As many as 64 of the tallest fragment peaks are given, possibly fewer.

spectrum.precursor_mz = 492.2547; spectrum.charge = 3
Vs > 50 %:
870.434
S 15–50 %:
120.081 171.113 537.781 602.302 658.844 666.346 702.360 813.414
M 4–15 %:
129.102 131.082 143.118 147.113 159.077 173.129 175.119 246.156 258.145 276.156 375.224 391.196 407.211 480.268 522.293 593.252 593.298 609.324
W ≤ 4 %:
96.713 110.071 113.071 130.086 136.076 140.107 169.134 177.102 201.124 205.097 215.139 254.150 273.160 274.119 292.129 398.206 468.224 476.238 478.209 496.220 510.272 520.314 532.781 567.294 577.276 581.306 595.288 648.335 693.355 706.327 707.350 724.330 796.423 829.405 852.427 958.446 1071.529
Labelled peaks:
y1 +R: 175.119
y2 +A: 246.156
y8++: 480.268
y9++ +N(+0.98): 537.781
y10++ +E: 602.302
y11++ +L: 658.844
y12++ +S: 702.360
b2 +AS: 159.077
y10-H2O++: 593.298
y12-H2O++: 693.355
b3-H2O: 254.150
a2: 131.082
Best match: ASLEN(+0.98)SLREVEAR (firm, 99%)
Calculated monoisotopic mass: 1473.7423 Da
Share of listed intensity explained: 29%
Bonds covered: 7 of 12
Protein's organism: Homo sapiens
Stretches of unproven order: S6-E11

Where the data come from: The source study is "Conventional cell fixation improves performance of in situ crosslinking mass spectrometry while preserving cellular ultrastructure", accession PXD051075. The study covers Escherichia coli and Homo sapiens. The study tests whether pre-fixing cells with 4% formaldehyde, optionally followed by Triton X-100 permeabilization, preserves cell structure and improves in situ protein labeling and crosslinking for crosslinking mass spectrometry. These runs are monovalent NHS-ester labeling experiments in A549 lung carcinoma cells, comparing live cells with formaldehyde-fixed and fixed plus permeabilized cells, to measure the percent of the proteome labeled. Experimental condition: strain: A549; material: cells; treatment: 4% formaldehyde fixation; dose: 1 mM labeling reagent; time: 30 min labeling; medium: Ham's F-12K with 10% FBS. The protease used was trypsin. The fragmentation method was HCD, and the measurements were made on Orbitrap Eclipse.